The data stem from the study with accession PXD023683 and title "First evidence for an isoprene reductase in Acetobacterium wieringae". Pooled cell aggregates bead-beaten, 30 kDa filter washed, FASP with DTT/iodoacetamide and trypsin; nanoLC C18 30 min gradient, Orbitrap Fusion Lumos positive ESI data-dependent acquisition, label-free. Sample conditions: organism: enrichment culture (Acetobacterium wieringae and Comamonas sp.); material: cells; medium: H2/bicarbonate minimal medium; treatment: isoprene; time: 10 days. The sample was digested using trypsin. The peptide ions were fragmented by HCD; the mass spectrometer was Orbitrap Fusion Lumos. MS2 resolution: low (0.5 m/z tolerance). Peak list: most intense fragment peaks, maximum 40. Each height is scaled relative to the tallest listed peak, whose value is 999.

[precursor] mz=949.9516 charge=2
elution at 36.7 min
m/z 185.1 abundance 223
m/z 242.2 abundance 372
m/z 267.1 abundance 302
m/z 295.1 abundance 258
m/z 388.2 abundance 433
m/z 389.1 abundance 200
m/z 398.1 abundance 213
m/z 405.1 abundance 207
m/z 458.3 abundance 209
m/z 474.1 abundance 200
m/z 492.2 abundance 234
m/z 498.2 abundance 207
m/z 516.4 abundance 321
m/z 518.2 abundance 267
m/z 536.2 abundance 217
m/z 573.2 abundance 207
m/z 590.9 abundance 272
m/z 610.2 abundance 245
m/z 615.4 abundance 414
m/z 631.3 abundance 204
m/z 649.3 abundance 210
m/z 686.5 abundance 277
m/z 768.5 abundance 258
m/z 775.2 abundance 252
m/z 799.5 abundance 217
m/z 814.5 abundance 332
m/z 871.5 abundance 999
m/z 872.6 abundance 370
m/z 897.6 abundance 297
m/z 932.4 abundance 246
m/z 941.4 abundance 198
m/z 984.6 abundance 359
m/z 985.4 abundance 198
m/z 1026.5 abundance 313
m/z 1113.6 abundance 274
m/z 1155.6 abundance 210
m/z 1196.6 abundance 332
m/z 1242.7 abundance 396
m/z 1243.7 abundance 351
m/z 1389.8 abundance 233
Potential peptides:
#1 MYNTFEEIGQAVQSGPK, firm
Theoretical neutral mass: 1897.8880 Da | Precursor mass error: +0.3 ppm | Share of listed intensity explained: 55% | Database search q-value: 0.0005 | Precursor neutral mass: 1897.889 Da | Residues the ladder does not order: M1-Y2, N3-T4, S14-K17
Assigned peaks: 267.1 -> a2 | 295.1 -> b2 | 388.2 -> y4 | 492.2 -> b4-H2O | 516.4 -> y5 | 615.4 -> y6 | 686.5 -> y7 | 768.5 -> b6-H2O | 814.5 -> y8 | 871.5 -> y9 | 872.6 -> y9 isotope | 984.6 -> y10 | 985.4 -> y10 isotope | 1113.6 -> y11 | 1196.6 -> b10-NH3 | 1242.7 -> y12 | 1243.7 -> y12 isotope | 1389.8 -> y13